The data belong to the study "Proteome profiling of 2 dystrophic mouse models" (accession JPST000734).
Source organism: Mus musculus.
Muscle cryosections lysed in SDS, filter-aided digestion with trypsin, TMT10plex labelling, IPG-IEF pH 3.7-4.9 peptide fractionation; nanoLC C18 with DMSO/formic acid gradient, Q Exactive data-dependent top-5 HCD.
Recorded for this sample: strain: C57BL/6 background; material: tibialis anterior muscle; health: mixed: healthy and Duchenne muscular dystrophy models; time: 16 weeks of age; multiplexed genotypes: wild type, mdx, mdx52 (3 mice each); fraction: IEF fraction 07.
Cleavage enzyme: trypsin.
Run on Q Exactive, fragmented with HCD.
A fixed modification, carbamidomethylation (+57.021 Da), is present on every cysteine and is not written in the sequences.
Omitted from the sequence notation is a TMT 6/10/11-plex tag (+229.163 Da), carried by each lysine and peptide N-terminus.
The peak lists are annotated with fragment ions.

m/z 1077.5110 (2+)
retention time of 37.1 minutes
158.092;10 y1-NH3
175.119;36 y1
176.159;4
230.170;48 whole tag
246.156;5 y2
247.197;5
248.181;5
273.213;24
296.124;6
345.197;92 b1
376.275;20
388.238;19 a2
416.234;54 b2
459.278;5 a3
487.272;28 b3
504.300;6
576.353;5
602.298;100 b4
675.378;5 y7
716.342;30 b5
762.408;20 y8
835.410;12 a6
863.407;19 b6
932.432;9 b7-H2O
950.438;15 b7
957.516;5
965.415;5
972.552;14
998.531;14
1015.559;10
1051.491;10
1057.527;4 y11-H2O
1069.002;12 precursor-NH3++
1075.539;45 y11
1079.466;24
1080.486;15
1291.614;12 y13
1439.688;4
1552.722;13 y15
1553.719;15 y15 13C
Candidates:
#1 N(deam)AADNFSEPSESSGAITAR [0.99]
Molecular formula: C86[13C]4H141N24[15N]O36
Calculated mass: 2153.0076 Da
Bonds covered: 12 of 18
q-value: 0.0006
From protein: Titin (Ttn, A2ASS6)
Measured neutral mass: 2153.007 Da
Residues the ladder does not order: P9-E11, S13-T17